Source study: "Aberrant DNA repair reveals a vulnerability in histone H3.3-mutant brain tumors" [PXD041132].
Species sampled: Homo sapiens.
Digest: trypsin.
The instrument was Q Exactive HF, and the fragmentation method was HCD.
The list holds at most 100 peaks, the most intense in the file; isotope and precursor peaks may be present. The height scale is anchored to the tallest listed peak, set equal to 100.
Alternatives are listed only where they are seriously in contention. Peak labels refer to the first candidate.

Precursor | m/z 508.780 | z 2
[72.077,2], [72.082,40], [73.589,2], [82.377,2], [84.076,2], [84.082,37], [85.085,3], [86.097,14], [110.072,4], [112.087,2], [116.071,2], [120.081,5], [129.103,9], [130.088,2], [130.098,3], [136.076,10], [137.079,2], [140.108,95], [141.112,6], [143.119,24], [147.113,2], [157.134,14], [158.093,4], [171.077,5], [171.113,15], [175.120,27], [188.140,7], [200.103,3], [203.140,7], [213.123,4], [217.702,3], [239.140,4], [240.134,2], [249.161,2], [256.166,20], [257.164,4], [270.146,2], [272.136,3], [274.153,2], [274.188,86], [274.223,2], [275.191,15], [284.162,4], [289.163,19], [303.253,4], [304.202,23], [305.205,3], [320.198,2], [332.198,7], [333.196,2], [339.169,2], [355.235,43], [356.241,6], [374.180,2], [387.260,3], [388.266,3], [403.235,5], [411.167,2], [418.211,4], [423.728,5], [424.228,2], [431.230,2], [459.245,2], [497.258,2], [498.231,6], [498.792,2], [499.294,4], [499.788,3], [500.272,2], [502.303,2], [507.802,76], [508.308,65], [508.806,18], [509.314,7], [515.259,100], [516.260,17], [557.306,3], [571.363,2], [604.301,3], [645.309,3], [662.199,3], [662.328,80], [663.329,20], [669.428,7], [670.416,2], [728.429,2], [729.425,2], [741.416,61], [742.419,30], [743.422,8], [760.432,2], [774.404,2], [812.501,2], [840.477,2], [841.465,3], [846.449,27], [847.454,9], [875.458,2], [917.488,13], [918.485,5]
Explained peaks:
y1: 175.120
y2: 289.163
y3: 418.211
y4: 515.259
y5: 662.328
y6: 846.449
y6++: 423.728
y7: 917.488
y7++: 459.245
b2: 171.113
b3: 355.235
b4: 502.303
y1-NH3: 158.093
y2-NH3: 272.136
y4-NH3: 498.231
a2: 143.119
prec-NH3++: 500.272
internal AK(prop): 256.166
internal K(prop)F-CO: 304.202
internal K(prop)F: 332.198
internal AK(prop)F: 403.235
imm. V: 72.082
imm. R-NH3: 112.087
imm. F: 120.081
internal K(prop)F-CO M+1: 305.205
b3 M+1: 356.241
y6++ M+1: 424.228
y4 M+1: 516.260
y5 M+1: 663.329
y6 M+1: 847.454
y7 M+1: 918.485
Likeliest peptide: VAK(prop)FPENR
Match confidence: strong, 90%
Close rivals: n/a
Modified residues: propionylation on K3
Explained intensity: 44%
Bonds covered: 7 of 7
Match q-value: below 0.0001
Precursor neutral mass: 1015.545 Da
Residues the ladder does not order: none